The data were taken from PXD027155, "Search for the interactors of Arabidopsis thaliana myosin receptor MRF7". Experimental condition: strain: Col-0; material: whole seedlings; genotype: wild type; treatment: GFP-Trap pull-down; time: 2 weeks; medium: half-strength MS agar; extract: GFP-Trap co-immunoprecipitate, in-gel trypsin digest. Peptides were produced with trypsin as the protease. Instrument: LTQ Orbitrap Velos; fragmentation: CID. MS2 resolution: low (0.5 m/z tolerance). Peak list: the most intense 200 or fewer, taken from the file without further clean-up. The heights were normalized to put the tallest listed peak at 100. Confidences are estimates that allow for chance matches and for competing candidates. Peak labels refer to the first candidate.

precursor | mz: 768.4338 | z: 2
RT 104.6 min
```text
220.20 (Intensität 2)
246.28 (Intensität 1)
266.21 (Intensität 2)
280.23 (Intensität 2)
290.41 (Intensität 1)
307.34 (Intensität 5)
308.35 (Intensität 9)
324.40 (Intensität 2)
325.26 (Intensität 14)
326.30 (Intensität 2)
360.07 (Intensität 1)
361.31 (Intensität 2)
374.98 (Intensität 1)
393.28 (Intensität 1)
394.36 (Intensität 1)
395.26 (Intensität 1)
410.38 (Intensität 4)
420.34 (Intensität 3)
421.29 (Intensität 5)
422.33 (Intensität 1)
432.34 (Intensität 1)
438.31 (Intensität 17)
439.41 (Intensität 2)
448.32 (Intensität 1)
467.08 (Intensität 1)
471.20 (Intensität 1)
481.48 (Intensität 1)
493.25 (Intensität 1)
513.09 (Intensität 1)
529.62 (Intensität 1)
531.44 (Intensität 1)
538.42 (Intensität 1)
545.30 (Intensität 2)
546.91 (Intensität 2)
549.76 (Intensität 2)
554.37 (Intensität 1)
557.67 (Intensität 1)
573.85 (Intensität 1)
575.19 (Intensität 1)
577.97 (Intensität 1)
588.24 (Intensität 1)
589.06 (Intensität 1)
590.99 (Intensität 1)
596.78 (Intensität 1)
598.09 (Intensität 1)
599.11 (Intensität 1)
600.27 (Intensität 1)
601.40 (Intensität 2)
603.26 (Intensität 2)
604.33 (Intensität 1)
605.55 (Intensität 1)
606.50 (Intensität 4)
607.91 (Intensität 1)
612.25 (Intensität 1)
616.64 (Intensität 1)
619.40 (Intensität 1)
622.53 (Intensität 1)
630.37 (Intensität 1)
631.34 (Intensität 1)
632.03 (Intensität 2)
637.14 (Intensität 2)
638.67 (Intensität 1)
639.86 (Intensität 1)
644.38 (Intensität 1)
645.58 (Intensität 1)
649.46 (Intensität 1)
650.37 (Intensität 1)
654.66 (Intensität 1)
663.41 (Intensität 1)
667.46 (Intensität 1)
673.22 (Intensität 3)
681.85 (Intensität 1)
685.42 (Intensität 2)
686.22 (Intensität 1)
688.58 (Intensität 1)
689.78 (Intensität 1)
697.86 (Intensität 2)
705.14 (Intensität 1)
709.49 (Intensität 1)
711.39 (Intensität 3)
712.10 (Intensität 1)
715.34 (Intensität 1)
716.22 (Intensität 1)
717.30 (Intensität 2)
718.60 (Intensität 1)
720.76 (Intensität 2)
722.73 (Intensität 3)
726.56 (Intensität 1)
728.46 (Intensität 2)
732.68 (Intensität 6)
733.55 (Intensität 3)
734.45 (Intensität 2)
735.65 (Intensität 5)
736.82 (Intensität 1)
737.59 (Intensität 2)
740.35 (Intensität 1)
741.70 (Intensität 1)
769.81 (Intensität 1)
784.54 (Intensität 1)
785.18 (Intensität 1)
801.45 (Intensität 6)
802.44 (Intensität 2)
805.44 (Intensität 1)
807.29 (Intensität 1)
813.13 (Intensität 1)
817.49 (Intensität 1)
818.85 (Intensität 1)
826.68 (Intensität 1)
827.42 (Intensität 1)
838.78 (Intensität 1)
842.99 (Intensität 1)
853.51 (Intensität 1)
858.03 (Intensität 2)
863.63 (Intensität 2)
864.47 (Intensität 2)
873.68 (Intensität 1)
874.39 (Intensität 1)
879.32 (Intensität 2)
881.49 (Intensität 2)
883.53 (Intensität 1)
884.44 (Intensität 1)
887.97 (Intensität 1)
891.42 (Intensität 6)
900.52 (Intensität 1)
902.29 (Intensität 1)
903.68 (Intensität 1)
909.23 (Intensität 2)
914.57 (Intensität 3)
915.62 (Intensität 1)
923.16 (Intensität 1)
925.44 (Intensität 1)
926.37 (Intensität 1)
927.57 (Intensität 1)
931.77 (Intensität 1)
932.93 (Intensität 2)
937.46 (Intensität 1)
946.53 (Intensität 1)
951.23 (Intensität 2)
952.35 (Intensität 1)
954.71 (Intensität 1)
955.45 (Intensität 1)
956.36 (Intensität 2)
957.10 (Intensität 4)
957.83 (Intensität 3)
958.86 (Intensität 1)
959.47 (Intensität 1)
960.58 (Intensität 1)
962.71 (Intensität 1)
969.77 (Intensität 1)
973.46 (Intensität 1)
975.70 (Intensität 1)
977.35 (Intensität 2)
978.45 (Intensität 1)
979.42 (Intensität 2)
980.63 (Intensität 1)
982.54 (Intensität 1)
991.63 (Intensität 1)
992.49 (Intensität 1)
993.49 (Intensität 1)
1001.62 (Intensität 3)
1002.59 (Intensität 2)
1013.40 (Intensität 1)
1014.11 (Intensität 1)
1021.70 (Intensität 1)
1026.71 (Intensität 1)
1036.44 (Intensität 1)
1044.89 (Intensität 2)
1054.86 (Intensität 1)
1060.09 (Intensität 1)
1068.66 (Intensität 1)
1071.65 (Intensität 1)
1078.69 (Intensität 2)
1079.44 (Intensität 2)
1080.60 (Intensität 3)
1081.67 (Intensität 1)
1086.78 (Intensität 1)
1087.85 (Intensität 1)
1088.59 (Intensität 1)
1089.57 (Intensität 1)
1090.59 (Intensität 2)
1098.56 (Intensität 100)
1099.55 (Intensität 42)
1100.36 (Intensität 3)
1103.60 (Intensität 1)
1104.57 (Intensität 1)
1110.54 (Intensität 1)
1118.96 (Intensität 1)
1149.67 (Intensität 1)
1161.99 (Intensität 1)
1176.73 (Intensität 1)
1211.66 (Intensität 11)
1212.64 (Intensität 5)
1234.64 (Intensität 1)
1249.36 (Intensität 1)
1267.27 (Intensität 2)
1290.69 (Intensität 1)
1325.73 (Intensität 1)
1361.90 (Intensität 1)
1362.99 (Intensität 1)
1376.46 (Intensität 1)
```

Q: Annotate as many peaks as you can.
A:
m/z 801.45: y7
m/z 914.57: y8
m/z 1001.62: y9
m/z 1098.56: y10
m/z 1211.66: y11
m/z 606.50: y11^2
m/z 711.39: y13^2
m/z 325.26: b3
m/z 438.31: b4
m/z 863.63: b8
m/z 1080.60: y10-18
m/z 307.34: b3-18
m/z 308.35: b3-17
m/z 420.34: b4-18
m/z 421.29: b4-17
m/z 410.38: a4
m/z 422.33: b4-17+i
m/z 439.41: b4+i
m/z 802.44: y7+i
m/z 915.62: y8+i
m/z 1002.59: y9+i
m/z 1081.67: y10-18+i
m/z 1099.55: y10+i
m/z 1212.64: y11+i

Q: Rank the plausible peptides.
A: NPLLPSIQQLADAR
Confidence: near certain, 99%